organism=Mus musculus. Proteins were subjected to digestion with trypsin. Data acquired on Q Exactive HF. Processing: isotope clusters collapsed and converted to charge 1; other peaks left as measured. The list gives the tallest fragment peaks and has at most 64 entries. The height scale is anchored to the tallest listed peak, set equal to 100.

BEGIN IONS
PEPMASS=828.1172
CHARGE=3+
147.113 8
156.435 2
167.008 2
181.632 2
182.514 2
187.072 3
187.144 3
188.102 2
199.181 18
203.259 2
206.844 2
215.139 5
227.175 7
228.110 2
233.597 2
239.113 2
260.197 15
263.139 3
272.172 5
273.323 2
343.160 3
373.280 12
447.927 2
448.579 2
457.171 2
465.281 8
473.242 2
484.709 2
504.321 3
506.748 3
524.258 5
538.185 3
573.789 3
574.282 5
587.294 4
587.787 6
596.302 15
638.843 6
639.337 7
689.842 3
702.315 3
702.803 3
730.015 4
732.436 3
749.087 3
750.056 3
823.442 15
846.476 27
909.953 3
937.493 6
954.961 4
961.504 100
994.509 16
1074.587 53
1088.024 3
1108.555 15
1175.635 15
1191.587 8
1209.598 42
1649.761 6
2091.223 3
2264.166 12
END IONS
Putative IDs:
- AKIITHPNFNGNTLDNDIMLIK (confidence 0.90)
PTMs: none
Calculated monoisotopic mass: 2481.3050 Da
Error: +10.0 ppm
Bonds covered: 10 of 21
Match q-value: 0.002
Protein: Trypsin (P00761)
Specificity: one end was not made by the enzyme
Assigned peaks:
147.113 y1
187.144 y3++
199.181 int. II-CO
215.139 int. IT
227.175 int. II
239.113 int. TH
260.197 y2
343.160 int. LDN
373.280 y3
465.281 int. IITH
473.242 int. DIML
504.321 y4
732.436 y6
846.476 y7
909.953 y16++
961.504 y8
1074.587 y9
1175.635 y10